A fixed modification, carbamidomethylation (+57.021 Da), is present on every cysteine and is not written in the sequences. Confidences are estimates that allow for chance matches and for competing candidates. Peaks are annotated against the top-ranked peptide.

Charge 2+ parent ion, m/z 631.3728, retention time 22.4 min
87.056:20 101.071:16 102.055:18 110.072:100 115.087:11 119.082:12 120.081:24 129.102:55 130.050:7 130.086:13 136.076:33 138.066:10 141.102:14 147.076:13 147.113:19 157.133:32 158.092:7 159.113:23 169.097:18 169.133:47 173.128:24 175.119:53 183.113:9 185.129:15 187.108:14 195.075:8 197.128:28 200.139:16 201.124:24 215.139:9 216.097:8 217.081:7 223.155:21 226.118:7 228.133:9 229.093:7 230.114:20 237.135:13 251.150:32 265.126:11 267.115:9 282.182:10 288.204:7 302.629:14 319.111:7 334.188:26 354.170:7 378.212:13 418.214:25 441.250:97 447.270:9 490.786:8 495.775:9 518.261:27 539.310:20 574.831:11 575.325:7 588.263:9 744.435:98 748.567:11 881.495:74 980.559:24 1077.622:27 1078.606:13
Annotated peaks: 175.119 = y_1, 518.261 = y_4, 744.435 = y_6, 881.495 = y_7, 441.250 = y_7^2, 980.559 = y_8, 490.786 = y_8^2, 1077.622 = y_9, 539.310 = y_9^2, 574.831 = y_10^2, 185.129 = b_2, 282.182 = b_3, 158.092 = y_1-NH3, 157.133 = a_2, 141.102 = int(AP-CO), 169.097 = int(AP), 169.133 = int(PV-CO), 197.128 = int(PV), 200.139 = int(LN-CO), 216.097 = int(NT), 223.155 = int(HL-CO), 228.133 = int(LN), 230.114 = int(TQ), 237.135 = int(VH), 251.150 = int(HL), 334.188 = int(PVH), 447.270 = int(PVHL), 87.056 = Imm-N, 101.071 = Imm-Q, 110.072 = Imm-H
Top candidate: IAPVHLLNTQR
Estimated probability: 0.99
Not ruled out: -
Mass error: +0.6 ppm | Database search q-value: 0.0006 | Source protein: Erythrocyte membrane-associated antigen (PF3D7_0703500, Q8IC35) | Measured neutral mass: 1260.731 Da | Residues the ladder does not order: N8-Q10

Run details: Source organism: Plasmodium falciparum 3D7. Experimental condition: genotype: episomal PfRbx1-myc expression; treatment: Myc-Trap immunoprecipitation; extract: anti-Myc immunoprecipitate eluate. Proteins were cut into peptides with trypsin. Note that the data were acquired on Q Exactive HF with HCD fragmentation.